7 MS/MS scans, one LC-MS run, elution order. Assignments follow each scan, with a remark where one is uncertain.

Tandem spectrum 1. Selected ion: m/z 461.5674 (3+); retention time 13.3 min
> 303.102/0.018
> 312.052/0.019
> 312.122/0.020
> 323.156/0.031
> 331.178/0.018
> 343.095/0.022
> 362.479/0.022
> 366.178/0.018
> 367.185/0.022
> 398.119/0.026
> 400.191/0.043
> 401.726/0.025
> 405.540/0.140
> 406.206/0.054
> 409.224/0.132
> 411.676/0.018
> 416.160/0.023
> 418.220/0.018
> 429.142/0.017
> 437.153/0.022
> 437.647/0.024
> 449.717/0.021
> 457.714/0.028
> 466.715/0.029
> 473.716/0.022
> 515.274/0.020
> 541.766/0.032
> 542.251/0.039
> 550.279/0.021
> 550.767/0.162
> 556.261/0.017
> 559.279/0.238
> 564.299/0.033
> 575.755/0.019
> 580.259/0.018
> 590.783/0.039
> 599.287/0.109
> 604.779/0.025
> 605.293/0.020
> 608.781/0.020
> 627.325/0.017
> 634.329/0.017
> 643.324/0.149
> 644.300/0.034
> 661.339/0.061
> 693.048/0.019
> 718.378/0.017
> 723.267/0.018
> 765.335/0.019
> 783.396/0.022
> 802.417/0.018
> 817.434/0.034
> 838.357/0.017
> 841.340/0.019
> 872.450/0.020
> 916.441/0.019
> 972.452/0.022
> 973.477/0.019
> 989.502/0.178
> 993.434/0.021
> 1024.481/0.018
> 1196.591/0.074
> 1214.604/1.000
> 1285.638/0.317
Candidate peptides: {"PAPQGDRPFNQR": "high, 99%"}
From protein: Translation initiation factor IF-2 (infB, Q9AC25) | Protein positions: 225-236 | Species: Caulobacter vibrioides | Order not fixed by the main ion series: G5-D6, F9-R12
Assignments:
> 303.102/0.018 <?>
> 312.052/0.019 <?>
> 312.122/0.020 <?>
> 323.156/0.031 <?>
> 331.178/0.018 <y5++>
> 343.095/0.022 <?>
> 362.479/0.022 <?>
> 366.178/0.018 <?>
> 367.185/0.022 <?>
> 398.119/0.026 <?>
> 400.191/0.043 <y3-NH3>
> 401.726/0.025 <?>
> 405.540/0.140 <y10+++>
> 406.206/0.054 <?>
> 409.224/0.132 <y6++>
> 411.676/0.018 <?>
> 416.160/0.023 <?>
> 418.220/0.018 <?>
> 429.142/0.017 <?>
> 437.153/0.022 <?>
> 437.647/0.024 <?>
> 449.717/0.021 <?>
> 457.714/0.028 <?>
> 466.715/0.029 <?>
> 473.716/0.022 <?>
> 515.274/0.020 <int RPFN>
> 541.766/0.032 <?>
> 542.251/0.039 <?>
> 550.279/0.021 <y9-H2O++>
> 550.767/0.162 <y9-NH3++>
> 556.261/0.017 <?>
> 559.279/0.238 <y9++>
> 564.299/0.033 <y4>
> 575.755/0.019 <?>
> 580.259/0.018 <?>
> 590.783/0.039 <?>
> 599.287/0.109 <y10-NH3++>
> 604.779/0.025 <?>
> 605.293/0.020 <?>
> 608.781/0.020 <?>
> 627.325/0.017 <?>
> 634.329/0.017 <y11-H2O++>
> 643.324/0.149 <y11++>
> 644.300/0.034 <?>
> 661.339/0.061 <y5>
> 693.048/0.019 <?>
> 718.378/0.017 <?>
> 723.267/0.018 <?>
> 765.335/0.019 <?>
> 783.396/0.022 <?>
> 802.417/0.018 <?>
> 817.434/0.034 <y6>
> 838.357/0.017 <?>
> 841.340/0.019 <?>
> 872.450/0.020 <?>
> 916.441/0.019 <?>
> 972.452/0.022 <y8-NH3>
> 973.477/0.019 <?>
> 989.502/0.178 <y8>
> 993.434/0.021 <?>
> 1024.481/0.018 <?>
> 1196.591/0.074 <y10-H2O>
> 1214.604/1.000 <y10>
> 1285.638/0.317 <y11>

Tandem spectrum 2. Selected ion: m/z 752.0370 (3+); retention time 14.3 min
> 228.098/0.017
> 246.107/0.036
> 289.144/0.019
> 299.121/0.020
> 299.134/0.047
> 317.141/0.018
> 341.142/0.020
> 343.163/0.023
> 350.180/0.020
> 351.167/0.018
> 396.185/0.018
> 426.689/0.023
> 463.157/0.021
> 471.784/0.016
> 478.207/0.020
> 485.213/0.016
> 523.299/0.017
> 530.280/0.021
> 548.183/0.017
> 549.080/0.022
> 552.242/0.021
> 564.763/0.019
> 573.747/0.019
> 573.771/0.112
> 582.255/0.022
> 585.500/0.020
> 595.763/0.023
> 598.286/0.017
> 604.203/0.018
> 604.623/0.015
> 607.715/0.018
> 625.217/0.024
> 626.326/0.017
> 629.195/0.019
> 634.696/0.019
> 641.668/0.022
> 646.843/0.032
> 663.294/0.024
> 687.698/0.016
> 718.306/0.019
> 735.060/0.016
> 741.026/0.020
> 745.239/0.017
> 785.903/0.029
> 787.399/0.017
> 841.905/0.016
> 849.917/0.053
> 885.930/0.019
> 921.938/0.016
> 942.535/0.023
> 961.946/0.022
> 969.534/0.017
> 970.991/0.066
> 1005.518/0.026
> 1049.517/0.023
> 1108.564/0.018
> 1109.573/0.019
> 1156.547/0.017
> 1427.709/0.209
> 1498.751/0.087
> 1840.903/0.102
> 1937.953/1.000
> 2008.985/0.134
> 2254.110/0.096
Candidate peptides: {"ASSAPAAEAAPASDDGEEVKKPR": "fairly high, 90%"}
From protein: DUF4167 domain-containing protein (CCNA_00920, A0A0H3C6N5) | Protein positions: 325-347 | Species: Caulobacter vibrioides | Order not fixed by the main ion series: A1-S3, E8-A9, P11-D15, G16-R23
Assignments:
> 228.098/0.017 <b3-H2O>
> 246.107/0.036 <b3>
> 289.144/0.019 <?>
> 299.121/0.020 <?>
> 299.134/0.047 <b4-H2O>
> 317.141/0.018 <b4>
> 341.142/0.020 <?>
> 343.163/0.023 <int SSAP>
> 350.180/0.020 <?>
> 351.167/0.018 <?>
> 396.185/0.018 <b5-H2O>
> 426.689/0.023 <?>
> 463.157/0.021 <?>
> 471.784/0.016 <?>
> 478.207/0.020 <?>
> 485.213/0.016 <?>
> 523.299/0.017 <?>
> 530.280/0.021 <?>
> 548.183/0.017 <?>
> 549.080/0.022 <?>
> 552.242/0.021 <?>
> 564.763/0.019 <?>
> 573.747/0.019 <?>
> 573.771/0.112 <?>
> 582.255/0.022 <?>
> 585.500/0.020 <?>
> 595.763/0.023 <?>
> 598.286/0.017 <?>
> 604.203/0.018 <?>
> 604.623/0.015 <?>
> 607.715/0.018 <?>
> 625.217/0.024 <?>
> 626.326/0.017 <?>
> 629.195/0.019 <?>
> 634.696/0.019 <?>
> 641.668/0.022 <?>
> 646.843/0.032 <?>
> 663.294/0.024 <?>
> 687.698/0.016 <?>
> 718.306/0.019 <?>
> 735.060/0.016 <?>
> 741.026/0.020 <?>
> 745.239/0.017 <?>
> 785.903/0.029 <?>
> 787.399/0.017 <?>
> 841.905/0.016 <?>
> 849.917/0.053 <y16++>
> 885.930/0.019 <?>
> 921.938/0.016 <?>
> 942.535/0.023 <y8>
> 961.946/0.022 <?>
> 969.534/0.017 <?>
> 970.991/0.066 <?>
> 1005.518/0.026 <?>
> 1049.517/0.023 <?>
> 1108.564/0.018 <?>
> 1109.573/0.019 <?>
> 1156.547/0.017 <?>
> 1427.709/0.209 <y13>
> 1498.751/0.087 <y14>
> 1840.903/0.102 <y18>
> 1937.953/1.000 <y19>
> 2008.985/0.134 <y20>
> 2254.110/0.096 <?>

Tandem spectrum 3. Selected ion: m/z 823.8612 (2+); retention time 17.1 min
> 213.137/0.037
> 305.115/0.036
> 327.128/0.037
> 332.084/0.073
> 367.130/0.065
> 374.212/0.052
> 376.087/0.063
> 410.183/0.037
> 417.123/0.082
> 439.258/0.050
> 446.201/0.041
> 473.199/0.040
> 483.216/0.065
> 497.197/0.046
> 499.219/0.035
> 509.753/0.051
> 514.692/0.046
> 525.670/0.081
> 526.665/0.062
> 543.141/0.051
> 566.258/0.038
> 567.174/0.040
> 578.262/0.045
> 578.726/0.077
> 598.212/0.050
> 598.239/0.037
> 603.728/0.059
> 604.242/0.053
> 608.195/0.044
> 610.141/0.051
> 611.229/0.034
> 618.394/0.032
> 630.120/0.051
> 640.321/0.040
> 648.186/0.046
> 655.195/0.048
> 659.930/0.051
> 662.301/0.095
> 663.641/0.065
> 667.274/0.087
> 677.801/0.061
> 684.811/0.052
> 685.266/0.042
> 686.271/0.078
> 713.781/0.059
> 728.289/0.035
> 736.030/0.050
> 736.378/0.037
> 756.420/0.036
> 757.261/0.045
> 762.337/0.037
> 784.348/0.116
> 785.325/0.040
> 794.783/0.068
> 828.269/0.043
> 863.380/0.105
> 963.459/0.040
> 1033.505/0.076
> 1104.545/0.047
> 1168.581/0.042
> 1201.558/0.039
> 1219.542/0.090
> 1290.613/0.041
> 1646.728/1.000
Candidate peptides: {"GPDSADAAVTTANADDR": "medium, 65%"}
Assignments:
> 213.137/0.037 <?>
> 305.115/0.036 <?>
> 327.128/0.037 <?>
> 332.084/0.073 <?>
> 367.130/0.065 <?>
> 374.212/0.052 <?>
> 376.087/0.063 <?>
> 410.183/0.037 <?>
> 417.123/0.082 <?>
> 439.258/0.050 <?>
> 446.201/0.041 <?>
> 473.199/0.040 <?>
> 483.216/0.065 <?>
> 497.197/0.046 <?>
> 499.219/0.035 <?>
> 509.753/0.051 <?>
> 514.692/0.046 <?>
> 525.670/0.081 <?>
> 526.665/0.062 <?>
> 543.141/0.051 <?>
> 566.258/0.038 <?>
> 567.174/0.040 <?>
> 578.262/0.045 <?>
> 578.726/0.077 <?>
> 598.212/0.050 <?>
> 598.239/0.037 <?>
> 603.728/0.059 <?>
> 604.242/0.053 <?>
> 608.195/0.044 <?>
> 610.141/0.051 <?>
> 611.229/0.034 <?>
> 618.394/0.032 <?>
> 630.120/0.051 <?>
> 640.321/0.040 <?>
> 648.186/0.046 <?>
> 655.195/0.048 <?>
> 659.930/0.051 <?>
> 662.301/0.095 <?>
> 663.641/0.065 <?>
> 667.274/0.087 <b8-H2O>
> 677.801/0.061 <?>
> 684.811/0.052 <?>
> 685.266/0.042 <b8>
> 686.271/0.078 <?>
> 713.781/0.059 <?>
> 728.289/0.035 <?>
> 736.030/0.050 <?>
> 736.378/0.037 <?>
> 756.420/0.036 <?>
> 757.261/0.045 <?>
> 762.337/0.037 <y7>
> 784.348/0.116 <b9>
> 785.325/0.040 <?>
> 794.783/0.068 <?>
> 828.269/0.043 <?>
> 863.380/0.105 <y8>
> 963.459/0.040 <?>
> 1033.505/0.076 <y10>
> 1104.545/0.047 <y11>
> 1168.581/0.042 <?>
> 1201.558/0.039 <y12-H2O>
> 1219.542/0.090 <y12>
> 1290.613/0.041 <y13>
> 1646.728/1.000 <parent>

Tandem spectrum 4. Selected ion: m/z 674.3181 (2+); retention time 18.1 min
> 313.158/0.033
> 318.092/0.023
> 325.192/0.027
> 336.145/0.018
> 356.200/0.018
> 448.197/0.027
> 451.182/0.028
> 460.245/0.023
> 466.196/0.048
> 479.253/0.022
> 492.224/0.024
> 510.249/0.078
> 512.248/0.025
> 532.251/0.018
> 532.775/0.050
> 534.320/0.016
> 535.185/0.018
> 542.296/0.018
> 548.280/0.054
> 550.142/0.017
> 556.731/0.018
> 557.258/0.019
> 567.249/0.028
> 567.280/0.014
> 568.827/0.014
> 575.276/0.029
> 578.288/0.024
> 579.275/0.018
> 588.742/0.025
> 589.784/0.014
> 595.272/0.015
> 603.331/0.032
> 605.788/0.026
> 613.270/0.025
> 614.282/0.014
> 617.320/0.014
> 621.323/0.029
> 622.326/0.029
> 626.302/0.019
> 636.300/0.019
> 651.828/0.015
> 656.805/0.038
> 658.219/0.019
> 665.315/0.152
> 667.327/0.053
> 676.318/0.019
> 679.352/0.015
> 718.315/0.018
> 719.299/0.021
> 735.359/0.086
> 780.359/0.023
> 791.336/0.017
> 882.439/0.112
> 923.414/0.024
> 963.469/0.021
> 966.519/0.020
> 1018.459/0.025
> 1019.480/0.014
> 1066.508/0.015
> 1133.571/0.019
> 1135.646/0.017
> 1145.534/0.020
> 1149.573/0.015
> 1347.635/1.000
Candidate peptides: {"EAGAHFGHQTHR": "low, 45%"}
Assignments:
> 313.158/0.033 <?>
> 318.092/0.023 <?>
> 325.192/0.027 <?>
> 336.145/0.018 <?>
> 356.200/0.018 <?>
> 448.197/0.027 <b5-H2O>
> 451.182/0.028 <?>
> 460.245/0.023 <?>
> 466.196/0.048 <b5>
> 479.253/0.022 <?>
> 492.224/0.024 <?>
> 510.249/0.078 <y8++>
> 512.248/0.025 <?>
> 532.251/0.018 <?>
> 532.775/0.050 <?>
> 534.320/0.016 <?>
> 535.185/0.018 <?>
> 542.296/0.018 <?>
> 548.280/0.054 <?>
> 550.142/0.017 <?>
> 556.731/0.018 <?>
> 557.258/0.019 <?>
> 567.249/0.028 <?>
> 567.280/0.014 <?>
> 568.827/0.014 <?>
> 575.276/0.029 <?>
> 578.288/0.024 <?>
> 579.275/0.018 <?>
> 588.742/0.025 <?>
> 589.784/0.014 <?>
> 595.272/0.015 <b6-H2O>
> 603.331/0.032 <?>
> 605.788/0.026 <?>
> 613.270/0.025 <b6>
> 614.282/0.014 <?>
> 617.320/0.014 <?>
> 621.323/0.029 <?>
> 622.326/0.029 <?>
> 626.302/0.019 <?>
> 636.300/0.019 <?>
> 651.828/0.015 <?>
> 656.805/0.038 <?>
> 658.219/0.019 <?>
> 665.315/0.152 <parent-H2O++>
> 667.327/0.053 <?>
> 676.318/0.019 <?>
> 679.352/0.015 <?>
> 718.315/0.018 <?>
> 719.299/0.021 <?>
> 735.359/0.086 <y6>
> 780.359/0.023 <?>
> 791.336/0.017 <?>
> 882.439/0.112 <y7>
> 923.414/0.024 <?>
> 963.469/0.021 <?>
> 966.519/0.020 <?>
> 1018.459/0.025 <b10-H2O>
> 1019.480/0.014 <y8>
> 1066.508/0.015 <?>
> 1133.571/0.019 <?>
> 1135.646/0.017 <?>
> 1145.534/0.020 <?>
> 1149.573/0.015 <?>
> 1347.635/1.000 <?>

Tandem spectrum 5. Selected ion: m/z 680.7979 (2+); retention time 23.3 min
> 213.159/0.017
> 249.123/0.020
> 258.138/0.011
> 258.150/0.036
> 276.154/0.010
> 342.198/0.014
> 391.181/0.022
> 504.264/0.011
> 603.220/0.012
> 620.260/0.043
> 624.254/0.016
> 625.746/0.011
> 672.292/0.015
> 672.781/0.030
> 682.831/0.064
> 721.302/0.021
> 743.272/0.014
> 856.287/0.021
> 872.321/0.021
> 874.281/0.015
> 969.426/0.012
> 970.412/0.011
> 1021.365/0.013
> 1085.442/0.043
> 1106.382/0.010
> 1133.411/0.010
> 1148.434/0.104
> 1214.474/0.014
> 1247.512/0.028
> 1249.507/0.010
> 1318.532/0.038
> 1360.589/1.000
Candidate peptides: {"IVEFETNDDEK with a sodium ion in place of a proton (+21.982 Da); the site is not settled": "fairly high, 90%"}
From protein: Malate dehydrogenase (mdh, B8GVT2) | Protein positions: 285-295 | Species: Caulobacter vibrioides
Assignments:
> 213.159/0.017 <b2>
> 249.123/0.020 <?>
> 258.138/0.011 <?>
> 258.150/0.036 <y2-H2O>
> 276.154/0.010 <y2>
> 342.198/0.014 <b3>
> 391.181/0.022 <y3>
> 504.264/0.011 <?>
> 603.220/0.012 <y5-NH3>
> 620.260/0.043 <y5>
> 624.254/0.016 <y10++>
> 625.746/0.011 <?>
> 672.292/0.015 <parent-NH3++>
> 672.781/0.030 <?>
> 682.831/0.064 <?>
> 721.302/0.021 <y6>
> 743.272/0.014 <?>
> 856.287/0.021 <?>
> 872.321/0.021 <y7>
> 874.281/0.015 <?>
> 969.426/0.012 <?>
> 970.412/0.011 <b8>
> 1021.365/0.013 <?>
> 1085.442/0.043 <b9>
> 1106.382/0.010 <?>
> 1133.411/0.010 <?>
> 1148.434/0.104 <y9>
> 1214.474/0.014 <b10>
> 1247.512/0.028 <y10>
> 1249.507/0.010 <?>
> 1318.532/0.038 <?>
> 1360.589/1.000 <parent>

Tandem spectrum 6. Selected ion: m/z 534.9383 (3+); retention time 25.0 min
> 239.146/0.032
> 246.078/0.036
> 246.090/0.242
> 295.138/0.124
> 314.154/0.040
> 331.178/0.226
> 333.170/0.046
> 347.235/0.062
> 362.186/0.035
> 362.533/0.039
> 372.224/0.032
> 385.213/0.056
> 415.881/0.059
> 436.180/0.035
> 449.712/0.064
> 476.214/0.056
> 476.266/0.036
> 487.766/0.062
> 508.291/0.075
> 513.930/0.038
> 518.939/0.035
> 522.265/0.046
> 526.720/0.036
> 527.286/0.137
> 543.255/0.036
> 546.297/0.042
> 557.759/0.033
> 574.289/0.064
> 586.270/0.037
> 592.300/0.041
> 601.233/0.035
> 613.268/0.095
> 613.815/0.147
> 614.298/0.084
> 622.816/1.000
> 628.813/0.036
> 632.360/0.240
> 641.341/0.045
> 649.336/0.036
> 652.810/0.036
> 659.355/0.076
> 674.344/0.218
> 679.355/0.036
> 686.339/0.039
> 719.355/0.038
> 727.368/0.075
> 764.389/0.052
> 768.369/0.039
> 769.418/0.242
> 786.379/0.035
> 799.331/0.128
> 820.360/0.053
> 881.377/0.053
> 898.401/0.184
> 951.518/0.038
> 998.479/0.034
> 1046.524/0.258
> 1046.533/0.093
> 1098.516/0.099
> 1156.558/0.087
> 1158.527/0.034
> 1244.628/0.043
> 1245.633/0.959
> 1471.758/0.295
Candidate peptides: {"MGGIPTNYHGEVVTK": "high, 99%"}
From protein: Succinate dehydrogenase flavoprotein subunit (CCNA_03642, A0A0H3CCQ9) | Protein positions: 358-372 | Species: Caulobacter vibrioides | Order not fixed by the main ion series: N7-Y8, G10-K15
Assignments:
> 239.146/0.032 <?>
> 246.078/0.036 <?>
> 246.090/0.242 <b3>
> 295.138/0.124 <?>
> 314.154/0.040 <?>
> 331.178/0.226 <?>
> 333.170/0.046 <?>
> 347.235/0.062 <?>
> 362.186/0.035 <?>
> 362.533/0.039 <?>
> 372.224/0.032 <?>
> 385.213/0.056 <y7++>
> 415.881/0.059 <?>
> 436.180/0.035 <?>
> 449.712/0.064 <?>
> 476.214/0.056 <int PTNY>
> 476.266/0.036 <?>
> 487.766/0.062 <?>
> 508.291/0.075 <?>
> 513.930/0.038 <?>
> 518.939/0.035 <?>
> 522.265/0.046 <?>
> 526.720/0.036 <?>
> 527.286/0.137 <?>
> 543.255/0.036 <?>
> 546.297/0.042 <?>
> 557.759/0.033 <?>
> 574.289/0.064 <y10++>
> 586.270/0.037 <?>
> 592.300/0.041 <?>
> 601.233/0.035 <?>
> 613.268/0.095 <int PTNYH>
> 613.815/0.147 <y11-H2O++>
> 614.298/0.084 <y11-NH3++>
> 622.816/1.000 <y11++>
> 628.813/0.036 <?>
> 632.360/0.240 <y6>
> 641.341/0.045 <?>
> 649.336/0.036 <?>
> 652.810/0.036 <?>
> 659.355/0.076 <?>
> 674.344/0.218 <?>
> 679.355/0.036 <y12++>
> 686.339/0.039 <?>
> 719.355/0.038 <?>
> 727.368/0.075 <y14-H2O++>
> 764.389/0.052 <?>
> 768.369/0.039 <?>
> 769.418/0.242 <y7>
> 786.379/0.035 <?>
> 799.331/0.128 <?>
> 820.360/0.053 <?>
> 881.377/0.053 <?>
> 898.401/0.184 <?>
> 951.518/0.038 <?>
> 998.479/0.034 <?>
> 1046.524/0.258 <y9>
> 1046.533/0.093 <?>
> 1098.516/0.099 <?>
> 1156.558/0.087 <?>
> 1158.527/0.034 <?>
> 1244.628/0.043 <y11>
> 1245.633/0.959 <?>
> 1471.758/0.295 <y14>

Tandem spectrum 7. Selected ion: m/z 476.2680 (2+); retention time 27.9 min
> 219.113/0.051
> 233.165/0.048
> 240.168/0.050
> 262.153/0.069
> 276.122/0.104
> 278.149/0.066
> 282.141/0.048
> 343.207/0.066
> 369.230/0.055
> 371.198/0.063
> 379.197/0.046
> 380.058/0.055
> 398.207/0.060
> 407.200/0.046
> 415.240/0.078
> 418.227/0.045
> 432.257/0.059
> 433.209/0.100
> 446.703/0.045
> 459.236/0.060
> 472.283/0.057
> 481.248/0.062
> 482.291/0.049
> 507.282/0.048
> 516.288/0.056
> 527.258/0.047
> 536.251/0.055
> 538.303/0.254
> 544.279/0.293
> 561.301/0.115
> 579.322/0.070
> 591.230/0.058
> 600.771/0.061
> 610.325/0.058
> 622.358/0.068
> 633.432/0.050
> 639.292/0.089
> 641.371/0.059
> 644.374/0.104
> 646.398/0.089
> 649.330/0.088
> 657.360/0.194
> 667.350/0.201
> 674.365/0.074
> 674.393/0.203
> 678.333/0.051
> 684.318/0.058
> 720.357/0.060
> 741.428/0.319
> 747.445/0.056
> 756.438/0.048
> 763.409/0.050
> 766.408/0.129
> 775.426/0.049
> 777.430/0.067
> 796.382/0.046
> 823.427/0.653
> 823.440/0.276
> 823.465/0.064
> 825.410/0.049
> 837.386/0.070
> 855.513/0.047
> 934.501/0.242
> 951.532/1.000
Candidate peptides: {"KGVEFLMK": "high, 99%"}
From protein: Dihydrolipoyl dehydrogenase (CCNA_00346, A0A0H3C3C8) | Protein positions: 97-104 | Species: Caulobacter vibrioides | Order not fixed by the main ion series: M7-K8
Assignments:
> 219.113/0.051 <?>
> 233.165/0.048 <?>
> 240.168/0.050 <?>
> 262.153/0.069 <?>
> 276.122/0.104 <?>
> 278.149/0.066 <y2>
> 282.141/0.048 <?>
> 343.207/0.066 <?>
> 369.230/0.055 <?>
> 371.198/0.063 <?>
> 379.197/0.046 <?>
> 380.058/0.055 <?>
> 398.207/0.060 <?>
> 407.200/0.046 <?>
> 415.240/0.078 <?>
> 418.227/0.045 <?>
> 432.257/0.059 <?>
> 433.209/0.100 <int GVEF>
> 446.703/0.045 <?>
> 459.236/0.060 <?>
> 472.283/0.057 <?>
> 481.248/0.062 <?>
> 482.291/0.049 <?>
> 507.282/0.048 <?>
> 516.288/0.056 <?>
> 527.258/0.047 <?>
> 536.251/0.055 <?>
> 538.303/0.254 <y4>
> 544.279/0.293 <b5-NH3>
> 561.301/0.115 <b5>
> 579.322/0.070 <?>
> 591.230/0.058 <?>
> 600.771/0.061 <?>
> 610.325/0.058 <?>
> 622.358/0.068 <?>
> 633.432/0.050 <?>
> 639.292/0.089 <?>
> 641.371/0.059 <?>
> 644.374/0.104 <?>
> 646.398/0.089 <?>
> 649.330/0.088 <y5-H2O>
> 657.360/0.194 <b6-NH3>
> 667.350/0.201 <y5>
> 674.365/0.074 <?>
> 674.393/0.203 <b6>
> 678.333/0.051 <?>
> 684.318/0.058 <?>
> 720.357/0.060 <?>
> 741.428/0.319 <?>
> 747.445/0.056 <?>
> 756.438/0.048 <?>
> 763.409/0.050 <?>
> 766.408/0.129 <y6>
> 775.426/0.049 <?>
> 777.430/0.067 <?>
> 796.382/0.046 <?>
> 823.427/0.653 <?>
> 823.440/0.276 <y7>
> 823.465/0.064 <?>
> 825.410/0.049 <?>
> 837.386/0.070 <?>
> 855.513/0.047 <?>
> 934.501/0.242 <?>
> 951.532/1.000 <parent>

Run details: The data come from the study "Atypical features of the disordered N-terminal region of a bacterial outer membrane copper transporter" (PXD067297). Material from Caulobacter vibrioides NA1000 was analysed. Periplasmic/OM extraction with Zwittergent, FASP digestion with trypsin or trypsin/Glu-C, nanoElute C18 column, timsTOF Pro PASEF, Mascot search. The sample: strain: NA1000; medium: PYE. Proteolytic enzyme: trypsin. Analysis was carried out on timsTOF Pro.